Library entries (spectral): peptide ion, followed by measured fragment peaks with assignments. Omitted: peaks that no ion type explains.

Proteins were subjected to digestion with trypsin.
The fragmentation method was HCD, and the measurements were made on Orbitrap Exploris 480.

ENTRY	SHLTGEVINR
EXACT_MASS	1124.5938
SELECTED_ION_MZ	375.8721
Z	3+
mass/charge;int;ion
110.071;11.7;H immonium
112.087;3.8;R-NH3 immonium
158.092;4.3;y_1-NH3
175.119;36.4;y_1
185.165;5.2;internal VI-CO
187.072;6.3;internal GE
197.103;4.1;a_2
201.627;4.3;y_3^2
213.160;2.8;internal VI
215.140;2.8;internal LT
225.098;48.3;b_2
228.135;3.1;internal IN
272.136;20.5;y_2-NH3
289.162;60.0;y_2
320.172;3.5;b_3-H2O
338.182;27.0;b_3
385.220;7.5;y_3-NH3
402.246;100.0;y_3
421.219;5.0;b_4-H2O
439.230;9.5;b_4
468.257;3.4;a_5
478.241;9.7;b_5-H2O
496.251;19.3;b_5
501.315;32.1;y_4
597.299;10.7;a_6
607.280;7.1;b_6-H2O
612.347;3.3;y_5-H2O
625.293;37.7;b_6
696.367;2.9;a_7
724.361;4.9;b_7
Assignment confidence: high, 99%